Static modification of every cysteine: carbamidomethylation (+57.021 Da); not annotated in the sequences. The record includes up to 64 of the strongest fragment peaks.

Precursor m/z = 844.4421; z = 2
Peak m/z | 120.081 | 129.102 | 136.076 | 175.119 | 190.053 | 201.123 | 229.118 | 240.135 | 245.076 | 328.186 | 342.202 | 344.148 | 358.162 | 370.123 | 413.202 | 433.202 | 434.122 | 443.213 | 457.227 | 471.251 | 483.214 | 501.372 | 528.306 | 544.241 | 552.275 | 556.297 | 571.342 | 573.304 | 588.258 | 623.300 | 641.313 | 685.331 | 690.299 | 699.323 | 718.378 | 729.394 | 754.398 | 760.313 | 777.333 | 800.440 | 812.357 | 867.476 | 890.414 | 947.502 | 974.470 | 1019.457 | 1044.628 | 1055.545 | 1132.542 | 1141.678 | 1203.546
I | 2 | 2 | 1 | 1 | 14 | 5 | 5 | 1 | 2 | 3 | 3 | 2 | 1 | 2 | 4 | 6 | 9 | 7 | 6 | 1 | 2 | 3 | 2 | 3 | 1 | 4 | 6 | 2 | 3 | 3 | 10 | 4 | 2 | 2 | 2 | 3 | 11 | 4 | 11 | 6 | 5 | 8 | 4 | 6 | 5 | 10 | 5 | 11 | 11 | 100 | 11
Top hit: (+42.01)-M(+15.99)EDLPSLDLDLLKK, probability 90%
Modifications: acetylation on the N-terminus and oxidation on M1 | Formula: C74H126N16O26S | Monoisotopic mass: 1686.8750 Da | Error: -3.2 ppm | Protein match: Eukaryotic translation initiation factor 2 subunit beta (PPAR00522_LOCUS9872, A0A7S0V415) | Residues: 1-14 | Stretches of unproven order: E2-D3, S6-D10, L11-K14
Ion assignments: 501.372 y4 | 1044.628 y9 | 1141.678 y10 | 571.342 y10^2 | 190.053 b1 | 434.122 b3 | 129.102 y1-H2O | 370.123 b3-CH4SO | 201.123 int(SL) | 229.118 int(DL) | 245.076 int(ED) | 342.202 int(LDL) | 358.162 int(EDL) | 413.202 int(DLPS) | 457.227 int(LDLD) | 641.313 int(PSLDLD)

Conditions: The sample originates from Polytomella sp. SAG 198.80. Recorded for this sample: strain: SAG 198.80; material: cells; medium: HBP medium with butyrate (1 gC/L); time: exponential growth phase. Proteins were cut into peptides with trypsin. The instrument in this experiment was Q Exactive HF.